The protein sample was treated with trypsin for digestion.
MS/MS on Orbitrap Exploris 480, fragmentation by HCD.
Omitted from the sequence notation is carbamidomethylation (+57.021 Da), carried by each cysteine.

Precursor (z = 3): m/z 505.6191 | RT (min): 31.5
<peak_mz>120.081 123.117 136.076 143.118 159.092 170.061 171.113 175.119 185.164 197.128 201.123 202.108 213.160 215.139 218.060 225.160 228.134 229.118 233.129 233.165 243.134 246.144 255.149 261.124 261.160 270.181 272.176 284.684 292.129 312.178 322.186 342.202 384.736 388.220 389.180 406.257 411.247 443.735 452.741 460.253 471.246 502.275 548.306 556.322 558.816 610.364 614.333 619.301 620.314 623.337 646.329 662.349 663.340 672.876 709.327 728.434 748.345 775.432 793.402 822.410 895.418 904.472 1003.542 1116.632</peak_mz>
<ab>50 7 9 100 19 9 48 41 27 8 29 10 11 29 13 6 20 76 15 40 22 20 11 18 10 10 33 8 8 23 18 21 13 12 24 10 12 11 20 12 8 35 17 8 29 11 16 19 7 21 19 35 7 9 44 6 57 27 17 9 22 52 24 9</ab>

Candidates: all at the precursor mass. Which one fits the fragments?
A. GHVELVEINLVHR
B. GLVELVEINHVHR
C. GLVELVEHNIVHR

The answer is GLVELVEINHVHR, option B.

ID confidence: 0.99
Annotation: 143.118 (a2+), 904.472 (y7+), 171.113 (b2+), 175.119 (y1+), 502.275 (y8++), 662.349 (y5+), 558.816 (y9++), 775.432 (y6+), 1003.542 (y8+), 312.178 (y2+), 623.337 (y10++), 342.202 (int LVE), 452.741 (y7++), 548.306 (y4+), 614.333 (y10-H2O++), 388.220 (y6++), 411.247 (y3+), 443.735 (y7-H2O++), 270.181 (b3+), 672.876 (y11++), 1116.632 (y9+), 471.246 (int ELVE)